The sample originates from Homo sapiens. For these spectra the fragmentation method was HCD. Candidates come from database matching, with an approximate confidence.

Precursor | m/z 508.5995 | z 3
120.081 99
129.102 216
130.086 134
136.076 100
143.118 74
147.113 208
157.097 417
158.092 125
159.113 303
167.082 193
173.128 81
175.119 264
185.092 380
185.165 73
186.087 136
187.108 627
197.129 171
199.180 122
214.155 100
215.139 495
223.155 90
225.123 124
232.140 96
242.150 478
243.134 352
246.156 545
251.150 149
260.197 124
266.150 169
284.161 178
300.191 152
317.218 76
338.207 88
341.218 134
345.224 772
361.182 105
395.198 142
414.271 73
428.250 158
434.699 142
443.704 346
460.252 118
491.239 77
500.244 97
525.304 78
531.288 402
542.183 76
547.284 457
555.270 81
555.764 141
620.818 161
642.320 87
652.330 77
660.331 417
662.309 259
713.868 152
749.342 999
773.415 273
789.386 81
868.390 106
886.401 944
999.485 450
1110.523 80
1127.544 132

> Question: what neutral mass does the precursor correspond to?
By the relation M = (m/z − 1.00728) × 3, M is 1522.777 Da.

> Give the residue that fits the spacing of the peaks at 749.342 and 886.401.
That is a gap of 137.059, so it matches histidine (H) (residue mass 137.059).

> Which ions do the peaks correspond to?
a_2 = 157.097, y_1-NH3 = 158.092, SV-CO internal = 159.113, b_2-H2O = 167.082, y_1 = 175.119, b_2 = 185.092, SV internal = 187.108, LQ-CO internal = 214.155, LH-CO internal = 223.155, y_2 = 232.140, LQ internal = 242.150, LH internal = 251.150, b_3-H2O = 266.150, b_3 = 284.161, SVL internal = 300.191, VLQ internal = 341.218, y_3 = 345.224, SVLQ internal = 428.250, y_8-H2O 2+ = 434.699, y_8 2+ = 443.704, y_4 = 460.252, y_9-H2O 2+ = 491.239, y_9 2+ = 500.244, b_5 = 525.304, y_5 = 547.284, y_10-H2O 2+ = 555.270, y_10-NH3 2+ = 555.764, y_11 2+ = 620.818, y_6 = 662.309, y_13 2+ = 713.868, y_7 = 749.342, y_8-H2O = 868.390, y_8 = 886.401, y_9 = 999.485, y_10-NH3 = 1110.523, y_10 = 1127.544

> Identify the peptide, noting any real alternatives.
PSVLQLHSDSDLGR (99%)

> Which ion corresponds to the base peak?
The identity of the m/z 749.342 peak is y_7: the last 7 residues (SDSDLGR), charge 1+.

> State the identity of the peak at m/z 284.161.
Ion b_3 is the peak at m/z 284.161: the first 3 residues (PSV), charge 1+.

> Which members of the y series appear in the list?
y1, y2, y3, y4, y5, y6, y7, y8, y9, y10, y11 and y13.